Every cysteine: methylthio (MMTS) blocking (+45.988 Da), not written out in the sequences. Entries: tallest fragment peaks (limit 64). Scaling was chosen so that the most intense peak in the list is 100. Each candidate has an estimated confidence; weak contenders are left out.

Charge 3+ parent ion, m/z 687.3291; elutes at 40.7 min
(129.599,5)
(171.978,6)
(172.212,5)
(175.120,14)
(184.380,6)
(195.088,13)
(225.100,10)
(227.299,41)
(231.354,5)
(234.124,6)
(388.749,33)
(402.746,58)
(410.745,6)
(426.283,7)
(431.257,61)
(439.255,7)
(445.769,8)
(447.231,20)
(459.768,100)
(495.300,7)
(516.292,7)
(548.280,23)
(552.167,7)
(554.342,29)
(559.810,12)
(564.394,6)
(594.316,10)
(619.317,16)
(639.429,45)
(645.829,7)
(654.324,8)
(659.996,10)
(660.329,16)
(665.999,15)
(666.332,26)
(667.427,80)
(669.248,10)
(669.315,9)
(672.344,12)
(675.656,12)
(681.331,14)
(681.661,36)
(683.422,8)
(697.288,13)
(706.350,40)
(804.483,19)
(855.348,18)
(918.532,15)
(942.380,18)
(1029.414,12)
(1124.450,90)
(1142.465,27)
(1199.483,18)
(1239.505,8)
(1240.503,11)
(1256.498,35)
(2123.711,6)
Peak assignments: 175.12 y(1)+, 195.09 internal HG, 402.75 b(7)++, 426.28 b(4)+, 431.26 b(8)++, 447.23 y(4)+, 459.77 b(9)++, 516.29 b(10)++, 548.28 y(5)+, 554.34 b(5)+, 559.81 b(11)++, 594.32 b(12)-H2O++, 619.32 y(6)+, 639.43 a(6)+, 667.43 b(6)+, 669.32 b(13)-NH3++, 681.33 precursor-H2O+++, 681.66 precursor-NH3+++, 697.29 y(14)++, 706.35 y(7)+, 804.48 b(7)+, 855.35 y(8)+, 918.53 b(9)+, 942.38 y(9)+, 1029.41 y(10)+, 1124.45 y(11)-H2O+, 1142.47 y(11)+, 1199.48 y(12)+, 1256.50 y(13)+
Candidates:
* RVLGQLHGGP(+15.99)SSCSATGTNR [0.90]
Modified residues: oxidation on P10
Formula: C81H138N30O29S2
Monoisotopic mass: 2058.9687 Da
Precursor mass error: -1.6 ppm
Bonds covered: 14 of 19
Taxon: Achromobacter lyticus
Stretches of unproven order: R1-G4, G17-N19

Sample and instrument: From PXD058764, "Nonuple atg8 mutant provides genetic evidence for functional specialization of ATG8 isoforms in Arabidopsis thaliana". In terms of species, the sample is from Arabidopsis thaliana. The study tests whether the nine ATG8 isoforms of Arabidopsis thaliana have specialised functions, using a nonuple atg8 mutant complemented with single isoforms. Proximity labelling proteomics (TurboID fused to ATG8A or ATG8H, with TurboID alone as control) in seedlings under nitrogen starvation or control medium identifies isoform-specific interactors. Recorded for this sample: strain: Col-0; material: seedlings, 7-day-old; extract: streptavidin pull-down of biotinylated proteins, on-bead trypsin digest. Digestion enzyme: trypsin. Mass spectrometer: Orbitrap Exploris 480. Fragmentation method: HCD.